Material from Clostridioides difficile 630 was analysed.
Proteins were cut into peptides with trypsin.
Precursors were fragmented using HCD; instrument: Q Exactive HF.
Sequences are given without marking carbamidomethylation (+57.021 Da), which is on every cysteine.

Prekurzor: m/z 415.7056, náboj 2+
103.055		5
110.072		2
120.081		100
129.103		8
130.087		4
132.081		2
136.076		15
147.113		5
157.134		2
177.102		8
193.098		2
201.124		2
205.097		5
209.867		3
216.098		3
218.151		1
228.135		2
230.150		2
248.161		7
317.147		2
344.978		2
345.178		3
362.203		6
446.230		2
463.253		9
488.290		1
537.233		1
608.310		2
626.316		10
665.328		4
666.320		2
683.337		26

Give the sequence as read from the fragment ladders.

The precursor sits at m/z 415.7056 with charge 2+, so the neutral mass is 829.397 Da.

Take water plus a proton (19.018) as the start and read the y series from the C-terminus:
y1 147.113: +128.095 = K
y2 248.161: +101.048 = T
y3 362.203: +114.042 = N
y4 463.253: +101.050 = T
y5 626.316: +163.063 = Y
y6 683.337: +57.021 = G
Subtract the last y ion from the whole peptide (MH+): 147.07 = F

Answer: the peptide is FGYTNTK, with calculated mass 829.397 Da.

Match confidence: 99%
What each peak is: imm(F) = 120.081 | y_1-H2O = 129.103 | y_1-NH3 = 130.087 | imm(Y) = 136.076 | y_1 = 147.113 | a_2 = 177.102 | b_2 = 205.097 | int. TN = 216.098 | y_2-H2O = 230.150 | y_2 = 248.161 | int. TNT = 317.147 | y_3-NH3 = 345.178 | y_3 = 362.203 | y_4-NH3 = 446.230 | y_4 = 463.253 | y_5-H2O = 608.310 | y_5 = 626.316 | y_6-H2O = 665.328 | y_6 = 683.337